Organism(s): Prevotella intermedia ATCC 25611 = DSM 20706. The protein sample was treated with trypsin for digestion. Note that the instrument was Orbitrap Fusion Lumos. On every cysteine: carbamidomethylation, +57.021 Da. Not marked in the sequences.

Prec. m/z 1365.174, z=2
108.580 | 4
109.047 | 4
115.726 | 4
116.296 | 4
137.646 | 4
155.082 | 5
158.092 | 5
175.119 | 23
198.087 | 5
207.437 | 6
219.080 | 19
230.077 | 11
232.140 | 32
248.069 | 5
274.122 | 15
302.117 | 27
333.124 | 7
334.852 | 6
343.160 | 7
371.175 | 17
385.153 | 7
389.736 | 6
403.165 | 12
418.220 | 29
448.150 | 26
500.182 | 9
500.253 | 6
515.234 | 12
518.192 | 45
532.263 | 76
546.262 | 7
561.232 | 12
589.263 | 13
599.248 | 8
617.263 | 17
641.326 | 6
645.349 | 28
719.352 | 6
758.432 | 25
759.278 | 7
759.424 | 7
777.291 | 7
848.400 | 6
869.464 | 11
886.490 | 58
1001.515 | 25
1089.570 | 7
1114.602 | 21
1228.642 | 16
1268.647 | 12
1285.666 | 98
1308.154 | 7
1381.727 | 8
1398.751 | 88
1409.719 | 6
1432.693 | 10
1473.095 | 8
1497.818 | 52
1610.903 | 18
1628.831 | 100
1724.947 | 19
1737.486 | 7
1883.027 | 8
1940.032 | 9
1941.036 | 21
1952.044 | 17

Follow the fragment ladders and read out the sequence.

Precursor: m/z 1365.174; charge: 2+; neutral mass: 2728.333 Da.

y series | from C-terminus | start H2O + H+ (19.018):
y1 175.119: +156.101 = R
y2 232.140: +57.021 = G
y3 418.220: +186.080 = W
y4 532.263: +114.043 = N
y5 645.349: +113.086 = L/I
y6 758.432: +113.083 = L/I
y7 886.490: +128.058 = Q
y8 1001.515: +115.025 = D
y9 1114.602: +113.087 = L/I
y10 1228.642: +114.040 = N
y11 1285.666: +57.024 = G
y12 1398.751: +113.085 = L/I
y13 1497.818: +99.067 = V
y14 1610.903: +113.085 = L/I
y15 1724.947: +114.044 = N
y17 1883.027: +158.080 = a gap that fits A + S, or G + T (order open)
y18 1940.032: +57.005 = G
Subtract the last y ion from the whole peptide (MH+): 789.31 = a gap, not read here

b series, read from the N-terminus, beginning at a proton (1.007):
b2 219.080: +218.073 = a gap that fits A + M(+15.99), or M + S (order open)
b3 333.124: +114.044 = N
b4 448.150: +115.026 = D
b5 561.232: +113.082 = L/I

b 561.232 plus y 1940.032 differs from the neutral mass plus two protons by 229.08 = a gap that fits D + N (order open)

Partial sequence: [gap 218.073]NDL[gap 229.08]G[gap 158.080]NLVLGNLDQLLNWGR. Mass does not tell L from I, so L stands for either.

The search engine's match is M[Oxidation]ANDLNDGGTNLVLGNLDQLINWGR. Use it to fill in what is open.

218.073 = M[Oxidation]A (calculated 218.073)
229.08 = ND (calculated 229.070)
158.080 = GT (calculated 158.069)
Its calculated mass is 2728.324 Da, and the precursor gives 2728.333.

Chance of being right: 99%
Fragment assignments: 175.119 (y1), 232.140 (y2), 418.220 (y3), 532.263 (y4), 645.349 (y5), 758.432 (y6), 886.490 (y7), 1001.515 (y8), 1114.602 (y9), 1228.642 (y10), 1285.666 (y11), 1398.751 (y12), 1497.818 (y13), 1610.903 (y14), 1724.947 (y15), 1883.027 (y17), 1940.032 (y18), 219.080 (b2), 333.124 (b3), 448.150 (b4), 561.232 (b5), 158.092 (y1-17), 515.234 (y4-17), 869.464 (y7-17), 1268.647 (y11-17), 1381.727 (y12-17), 155.082 (b2-64), 230.077 (internal ND), 343.160 (internal NDL), 1941.036 (y18 isotope)